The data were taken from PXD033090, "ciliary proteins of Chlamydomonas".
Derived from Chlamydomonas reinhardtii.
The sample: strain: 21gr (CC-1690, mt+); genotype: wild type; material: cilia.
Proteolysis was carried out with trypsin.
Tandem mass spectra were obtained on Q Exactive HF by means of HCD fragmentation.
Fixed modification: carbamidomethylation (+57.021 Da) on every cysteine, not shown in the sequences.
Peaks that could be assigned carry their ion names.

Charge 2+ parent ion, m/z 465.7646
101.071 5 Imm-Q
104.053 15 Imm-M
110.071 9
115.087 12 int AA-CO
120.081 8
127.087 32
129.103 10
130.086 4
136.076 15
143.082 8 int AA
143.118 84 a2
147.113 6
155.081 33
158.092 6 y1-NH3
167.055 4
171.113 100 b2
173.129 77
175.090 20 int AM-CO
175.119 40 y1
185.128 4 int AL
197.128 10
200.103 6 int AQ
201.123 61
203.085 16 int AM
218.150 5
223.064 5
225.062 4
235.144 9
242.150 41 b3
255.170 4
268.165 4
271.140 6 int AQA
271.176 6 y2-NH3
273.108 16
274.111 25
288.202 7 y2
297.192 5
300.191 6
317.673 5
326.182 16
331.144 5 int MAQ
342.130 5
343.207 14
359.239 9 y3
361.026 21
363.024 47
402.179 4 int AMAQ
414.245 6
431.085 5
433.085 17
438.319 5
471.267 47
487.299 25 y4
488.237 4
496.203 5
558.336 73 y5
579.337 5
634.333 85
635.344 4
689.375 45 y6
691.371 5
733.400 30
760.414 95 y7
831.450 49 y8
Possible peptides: {"VAAMAQALR": "99%"}
Mods: none
Molecular formula: C39H71N13O11S
Theoretical neutral mass: 929.5117 Da
Error: +3.2 ppm
Backbone bonds with an ion: 8 of 8
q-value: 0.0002
Source protein: SAM domain-containing protein (CHLRE_01g004550v5, A0A2K3E531)
Protein positions: 1014-1022
Protein's organism: Chlamydomonas reinhardtii
Measured neutral mass: 929.515 Da